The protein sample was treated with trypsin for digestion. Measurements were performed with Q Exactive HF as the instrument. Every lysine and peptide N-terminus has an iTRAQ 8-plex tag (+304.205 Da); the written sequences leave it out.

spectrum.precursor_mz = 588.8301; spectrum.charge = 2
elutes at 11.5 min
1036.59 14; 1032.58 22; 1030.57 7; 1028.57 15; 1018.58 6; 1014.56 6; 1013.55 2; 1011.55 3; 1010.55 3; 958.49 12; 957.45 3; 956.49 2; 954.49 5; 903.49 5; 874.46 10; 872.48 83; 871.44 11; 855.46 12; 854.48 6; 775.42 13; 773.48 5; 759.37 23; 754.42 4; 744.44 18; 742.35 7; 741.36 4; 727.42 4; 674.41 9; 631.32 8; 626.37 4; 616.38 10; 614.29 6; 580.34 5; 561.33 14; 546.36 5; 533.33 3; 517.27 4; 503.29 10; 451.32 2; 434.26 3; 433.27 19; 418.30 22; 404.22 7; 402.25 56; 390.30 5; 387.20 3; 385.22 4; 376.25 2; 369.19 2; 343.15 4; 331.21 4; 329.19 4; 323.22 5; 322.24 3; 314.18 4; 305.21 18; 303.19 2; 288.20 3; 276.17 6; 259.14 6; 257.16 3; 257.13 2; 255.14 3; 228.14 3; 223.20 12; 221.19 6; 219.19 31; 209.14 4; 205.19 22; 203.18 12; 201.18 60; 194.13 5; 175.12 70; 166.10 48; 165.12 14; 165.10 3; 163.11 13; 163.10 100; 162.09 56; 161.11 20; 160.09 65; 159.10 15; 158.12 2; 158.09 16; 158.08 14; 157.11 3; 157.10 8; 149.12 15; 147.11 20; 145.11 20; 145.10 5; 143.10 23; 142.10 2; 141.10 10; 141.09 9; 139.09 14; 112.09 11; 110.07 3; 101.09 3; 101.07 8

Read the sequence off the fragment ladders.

The uncharged mass of the precursor at m/z 588.8301 (2+) is 1175.646 Da.

Start at 19.018 (water plus a proton) and follow the y series from the C-terminus:
y1 175.12: +156.10 = R
y 331.21: +156.09 = possibly R, or G + V (order not shown)
y 402.25: +71.04 = A
y 517.27: +115.02 = D
y 631.32: +114.05 = N
y 759.37: +128.05 = Q
MH+ minus the last y ion: 417.28 = L/I with the terminal +304.21

b series, read from the N-terminus, beginning at a proton (1.007):
b1 418.30: +417.29 = L/I with the terminal +304.21
b2 546.36: +128.06 = Q
b4 775.42: +229.06 = possibly D + N (order not shown)
b 903.49: +128.07 = possibly Q, or A + G (order not shown)
The last b ion falls 255.15 short of MH+ minus water, which corresponds to possibly R + V (order not shown)

b 903.49 plus y 331.21 differs from the neutral mass plus two protons by 57.04 = G
b 903.49 plus y 175.12 differs from the neutral mass plus two protons by 99.05 = V

IQNDAGVR matches; calculated mass 1175.657 Da. The steps do not tell L from I, so the letters chosen there are not shown by the ladders.

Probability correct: 0.90
Interpreted peaks:
- 101.07: imm. Q
- 112.09: imm. R-NH3
- 157.11: y1-H2O
- 158.09: y1-NH3
- 175.12: y1
- 228.14: int AGV
- 257.16: y2-NH3
- 259.14: y5 2+
- 305.21: tag ion
- 314.18: y3-NH3
- 331.21: y3
- 385.22: y4-NH3
- 390.30: a1
- 402.25: y4
- 418.30: b1
- 517.27: y5
- 546.36: b2
- 614.29: y6-NH3
- 631.32: y6
- 741.36: y7-H2O
- 742.35: y7-NH3
- 759.37: y7
- 775.42: b4
- 903.49: b6